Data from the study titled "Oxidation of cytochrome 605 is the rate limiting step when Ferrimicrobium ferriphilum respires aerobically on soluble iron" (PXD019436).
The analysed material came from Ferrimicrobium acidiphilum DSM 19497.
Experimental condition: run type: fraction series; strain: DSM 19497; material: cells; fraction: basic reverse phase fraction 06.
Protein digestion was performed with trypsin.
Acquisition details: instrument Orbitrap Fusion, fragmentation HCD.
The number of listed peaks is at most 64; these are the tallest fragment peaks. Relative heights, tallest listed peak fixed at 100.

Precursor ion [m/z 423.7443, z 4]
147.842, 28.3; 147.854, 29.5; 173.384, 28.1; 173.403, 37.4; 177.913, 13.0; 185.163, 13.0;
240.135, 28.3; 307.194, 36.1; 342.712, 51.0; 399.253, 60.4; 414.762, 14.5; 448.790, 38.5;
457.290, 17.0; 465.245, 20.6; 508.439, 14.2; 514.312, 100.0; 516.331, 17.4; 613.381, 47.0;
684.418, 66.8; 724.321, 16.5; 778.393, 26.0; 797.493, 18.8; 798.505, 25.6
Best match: EKPQQGQVLAVGPGKR - 0.90
Formula: C73H126N24O22 | Theoretical neutral mass: 1690.9479 Da | Intensity explained: 66% | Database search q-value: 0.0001 | Protein match: Co-chaperonin GroES (groS1, A0A0D8FX15) | Taxon: Ferrimicrobium acidiphilum | Neutral mass: 1690.948 Da
Fragment annotation:
147.842, 28.3 <n/a>; 147.854, 29.5 <n/a>; 173.384, 28.1 <n/a>; 173.403, 37.4 <n/a>; 177.913, 13.0 <n/a>; 185.163, 13.0 <n/a>;
240.135, 28.3 <b2-H2O>; 307.194, 36.1 <y6++>; 342.712, 51.0 <y7++>; 399.253, 60.4 <y8++>; 414.762, 14.5 <n/a>; 448.790, 38.5 <y9++>;
457.290, 17.0 <y4>; 465.245, 20.6 <b4-H2O>; 508.439, 14.2 <n/a>; 514.312, 100.0 <y5>; 516.331, 17.4 <n/a>; 613.381, 47.0 <y6>;
684.418, 66.8 <y7>; 724.321, 16.5 <n/a>; 778.393, 26.0 <b7-H2O>; 797.493, 18.8 <n/a>; 798.505, 25.6 <n/a>